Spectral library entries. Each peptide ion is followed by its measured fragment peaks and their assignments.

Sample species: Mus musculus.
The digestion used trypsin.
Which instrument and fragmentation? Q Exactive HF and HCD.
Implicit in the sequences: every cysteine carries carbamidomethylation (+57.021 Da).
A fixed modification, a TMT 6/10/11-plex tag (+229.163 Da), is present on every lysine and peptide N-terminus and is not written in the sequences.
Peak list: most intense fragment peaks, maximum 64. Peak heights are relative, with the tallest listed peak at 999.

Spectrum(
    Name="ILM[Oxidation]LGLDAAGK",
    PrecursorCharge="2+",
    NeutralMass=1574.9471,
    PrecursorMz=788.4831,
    ions=[(120.081, 57), (124.983, 15), (136.076, 49), (159.092, 21), (159.133, 15), (169.134, 29), (170.060, 15), (173.150, 66), (175.119, 22), (176.160, 21), (186.153, 32), (187.126, 15), (188.160, 73), (197.129, 21), (230.164, 24), (230.170, 999, "cleaved tag"), (230.176, 51), (248.181, 154), (248.188, 18), (273.213, 24), (301.244, 15), (301.428, 160), (315.259, 367, "a1"), (329.239, 20), (342.270, 24), (343.254, 470, "b1"), (376.276, 175, "y1"), (400.275, 17), (423.225, 15), (428.343, 29, "a2"), (433.297, 223, "y2"), (456.338, 270, "b2"), (504.333, 126, "y3"), (513.357, 18), (539.376, 211, "b3-CH4SO"), (554.722, 16), (575.372, 345, "y4"), (603.374, 30, "b3"), (626.371, 18), (652.460, 69, "b4-CH4SO"), (690.399, 82, "y5"), (709.482, 92, "b5-CH4SO"), (721.442, 48), (724.452, 29), (755.414, 25), (756.482, 79, "prec-CH4SO++"), (773.482, 17, "b5"), (803.482, 51, "y6"), (822.566, 17, "b6-CH4SO"), (860.504, 88, "y7"), (937.592, 121, "b7-CH4SO"), (973.585, 73, "y8"), (986.550, 16), (1008.628, 20, "b8-CH4SO"), (1056.625, 82, "y9-CH4SO"), (1065.060, 15), (1099.628, 23), (1169.708, 54, "y10-CH4SO"), (1277.762, 16), (1353.828, 68), (1354.830, 71), (1356.836, 59), (1357.835, 59), (1500.283, 15)]
)
Reliability: firm

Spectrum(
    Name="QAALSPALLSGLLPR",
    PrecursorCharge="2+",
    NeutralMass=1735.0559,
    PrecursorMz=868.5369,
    ions=[(120.081, 91), (140.082, 85), (141.102, 49, "internal PA-CO"), (158.092, 90, "y1-NH3"), (169.097, 150, "internal PA"), (173.150, 108), (175.119, 185, "y1"), (175.156, 69), (176.160, 86), (186.153, 85), (188.160, 122), (212.139, 83), (213.224, 79), (230.170, 999, "cleaved tag"), (230.176, 75), (240.134, 60, "internal LSG-H2O"), (247.197, 145), (248.181, 48), (255.145, 421, "y2-NH3"), (256.129, 120, "internal SPA"), (258.145, 82, "internal LSG"), (272.172, 336, "y2"), (282.181, 192, "internal PAL"), (330.233, 482, "a1"), (341.218, 51), (358.228, 785, "b1"), (367.270, 55), (368.229, 85, "y3-NH3"), (369.213, 127, "internal ALSP"), (371.229, 82, "internal LLSG"), (376.275, 71), (384.117, 64), (385.256, 71, "y3"), (390.234, 58), (395.265, 89, "internal PALL"), (401.271, 181, "a2"), (429.266, 641, "b2"), (434.758, 102), (472.308, 128, "a3"), (482.297, 118, "b3-H2O"), (484.313, 50), (500.303, 765, "b3"), (521.308, 49), (539.319, 96, "internal PALLSG"), (555.362, 86, "y5"), (585.393, 74, "a4"), (613.387, 470, "b4"), (624.406, 67), (642.394, 89, "y6"), (652.403, 99), (672.425, 64, "a5"), (682.409, 146, "b5-H2O"), (700.419, 436, "b5"), (755.477, 70, "y7"), (981.594, 181, "b8"), (1036.651, 358, "y10"), (1123.683, 276, "y11"), (1236.768, 179, "y12"), (1307.805, 182, "y13"), (1378.842, 280, "y14"), (1506.902, 88), (1577.938, 222), (1578.939, 361), (1580.946, 245)]
)
Reliability: firm

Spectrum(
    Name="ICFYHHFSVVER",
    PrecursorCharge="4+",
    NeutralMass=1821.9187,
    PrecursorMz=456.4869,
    ions=[(120.081, 999, "F immonium"), (133.043, 81, "C(cam) immonium"), (136.076, 349, "Y immonium"), (138.092, 32), (154.061, 32), (156.077, 22), (158.092, 40, "y1-NH3"), (159.092, 22), (159.113, 82), (166.061, 22), (172.072, 24), (175.119, 560, "y1"), (201.123, 50, "internal VE-CO"), (213.700, 63), (213.706, 363), (229.118, 99, "internal VE"), (230.170, 374, "cleaved tag"), (230.176, 28), (247.130, 22, "internal HH-CO"), (247.197, 27), (248.181, 290), (252.098, 26), (257.140, 67, "internal HF-CO"), (258.098, 59), (269.125, 85), (275.125, 67, "internal HH"), (285.135, 74, "internal HF"), (287.135, 79, "y2-NH3"), (288.874, 28), (301.130, 38, "internal YH"), (301.426, 148), (304.161, 170, "y2"), (315.259, 165, "a1"), (316.165, 22), (316.939, 41), (318.882, 29), (324.145, 26), (336.145, 74), (337.925, 35), (343.254, 286, "b1"), (360.280, 107), (360.857, 33), (368.903, 141), (376.275, 32), (378.886, 24), (386.203, 33, "y3-NH3"), (388.240, 31), (403.230, 287, "y3"), (412.276, 82), (447.313, 32), (459.277, 93), (475.291, 25, "a2"), (502.297, 121, "y4"), (503.284, 200, "b2"), (526.309, 29), (589.330, 89, "y5"), (622.358, 114, "a3"), (650.353, 191, "b3"), (736.397, 76, "y6"), (785.422, 38, "a4"), (813.417, 195, "b4"), (873.456, 38, "y7"), (922.478, 59, "a5"), (950.475, 135, "b5")]
)
Reliability: firm